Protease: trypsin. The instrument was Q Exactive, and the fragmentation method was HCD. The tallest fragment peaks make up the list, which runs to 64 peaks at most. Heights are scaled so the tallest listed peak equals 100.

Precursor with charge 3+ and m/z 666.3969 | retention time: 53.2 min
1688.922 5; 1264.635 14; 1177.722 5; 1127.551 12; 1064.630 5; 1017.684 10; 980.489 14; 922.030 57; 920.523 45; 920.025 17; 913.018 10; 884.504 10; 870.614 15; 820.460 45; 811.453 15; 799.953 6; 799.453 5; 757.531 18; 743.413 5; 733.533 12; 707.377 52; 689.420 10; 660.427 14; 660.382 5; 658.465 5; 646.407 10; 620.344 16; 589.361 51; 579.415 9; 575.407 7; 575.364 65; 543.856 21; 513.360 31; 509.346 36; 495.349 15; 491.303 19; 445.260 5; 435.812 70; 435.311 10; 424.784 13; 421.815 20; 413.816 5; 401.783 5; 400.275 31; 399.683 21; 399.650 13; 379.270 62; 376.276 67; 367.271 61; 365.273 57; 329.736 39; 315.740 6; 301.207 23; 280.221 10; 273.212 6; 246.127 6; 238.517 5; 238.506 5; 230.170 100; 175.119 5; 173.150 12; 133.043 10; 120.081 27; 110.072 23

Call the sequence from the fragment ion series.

The precursor ion (m/z 666.3969, charge 3+) has a neutral mass of 1996.169 Da.

Stepping through the y ions from the C-terminus, beginning from water plus a proton (19.018):
y1 376.276: +357.258 = K(+229.16)
y2 491.303: +115.027 = D
y3 620.344: +129.041 = E
y4 707.377: +87.033 = S
y5 820.460: +113.083 = L/I
y6 980.489: +160.029 = C(+57.02)
y7 1127.551: +147.062 = F
MH+ minus the last y ion: 869.63 = an unresolved gap

Start at 1.007 (a proton) and follow the b series from the N-terminus:
b2 658.465: +657.458 = a gap consistent with A + K(+229.16), after taking off the terminal +229.16
b3 757.531: +99.066 = V
b4 870.614: +113.083 = L/I
b5 1017.684: +147.070 = F
b6 1177.722: +160.038 = C(+57.02)

What the steps support is [657.458]VLFC[Carbamidomethyl]LSEDK[TMT6plex]; they leave the rest open. I and L are not distinguished.

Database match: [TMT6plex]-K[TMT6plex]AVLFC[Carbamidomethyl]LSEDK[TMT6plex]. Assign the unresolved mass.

The gap of 657.458 is [TMT6plex]-K[TMT6plex]A, calculated 657.458.
Peptide mass: 1996.164 Da (calculated).

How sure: secure
Annotated peaks: immonium F at 120.081 | immonium C(cam) at 133.043 | intact tag at 230.170 | b2++ at 329.736 | y1 at 376.276 | b3++ at 379.270 | b4++ at 435.812 | y2 at 491.303 | b5++ at 509.346 | b6++ at 589.361 | y3 at 620.344 | b2 at 658.465 | b8++ at 689.420 | y4 at 707.377 | b3 at 757.531 | b10++ at 811.453 | y5 at 820.460 | b4 at 870.614 | y6 at 980.489 | b5 at 1017.684 | y7 at 1127.551 | b6 at 1177.722